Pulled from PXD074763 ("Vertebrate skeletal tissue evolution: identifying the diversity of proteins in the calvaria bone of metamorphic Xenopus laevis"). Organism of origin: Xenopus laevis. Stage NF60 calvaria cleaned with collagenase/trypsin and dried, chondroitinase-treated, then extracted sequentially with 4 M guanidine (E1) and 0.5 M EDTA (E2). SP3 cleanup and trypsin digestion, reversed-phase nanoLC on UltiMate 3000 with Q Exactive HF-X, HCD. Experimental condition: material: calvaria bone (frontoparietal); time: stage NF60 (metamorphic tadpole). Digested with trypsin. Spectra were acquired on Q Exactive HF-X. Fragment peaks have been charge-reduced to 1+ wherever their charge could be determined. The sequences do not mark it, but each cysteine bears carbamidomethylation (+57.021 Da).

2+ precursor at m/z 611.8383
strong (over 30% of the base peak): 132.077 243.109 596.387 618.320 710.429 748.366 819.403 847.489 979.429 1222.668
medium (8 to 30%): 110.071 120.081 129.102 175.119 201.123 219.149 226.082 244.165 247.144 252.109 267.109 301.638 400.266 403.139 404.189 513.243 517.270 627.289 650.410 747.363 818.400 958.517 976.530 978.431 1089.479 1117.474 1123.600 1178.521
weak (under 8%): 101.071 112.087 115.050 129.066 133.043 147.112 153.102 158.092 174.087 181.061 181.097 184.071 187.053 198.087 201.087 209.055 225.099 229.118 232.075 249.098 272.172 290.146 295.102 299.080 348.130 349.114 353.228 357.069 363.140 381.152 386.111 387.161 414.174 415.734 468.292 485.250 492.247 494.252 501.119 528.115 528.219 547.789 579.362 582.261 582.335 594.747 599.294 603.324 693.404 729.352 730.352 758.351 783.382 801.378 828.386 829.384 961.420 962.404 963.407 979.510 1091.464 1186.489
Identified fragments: y1 +K at 147.112; y2 +P at 244.165; y3 +R at 400.266; y5 +PV at 596.387; y6 +N at 710.429; y7 +H at 847.489; y8 +E at 976.530; y9 +F at 1123.600; b2 +VF at 247.144; b4 +EH at 513.243; b5 +N at 627.289; b8 +PVR at 979.510; y1-H2O at 129.102; y5-NH3 at 579.362; y6-NH3 at 693.404; y7-NH3^2 at 415.734; y8-H2O at 958.517; a2 at 219.149; a4 at 485.250; a5 at 599.294; precursor-NH3^2 at 603.324; precursor at 1222.668; int. PVR at 353.228; int. EHN-H2O at 363.140; int. EHN at 381.152; int. FEH at 414.174; int. FEHN at 528.219; imm. H at 110.071; imm. R-NH3 at 112.087; imm. F at 120.081
Possible peptides: {"VFEHNPVRPK": "99%"}
Mods: none
Chemical formula: C56H87N17O14
Explained intensity: 37%
Backbone bonds with an ion: 8 of 9
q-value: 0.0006
Neutral mass: 1221.662 Da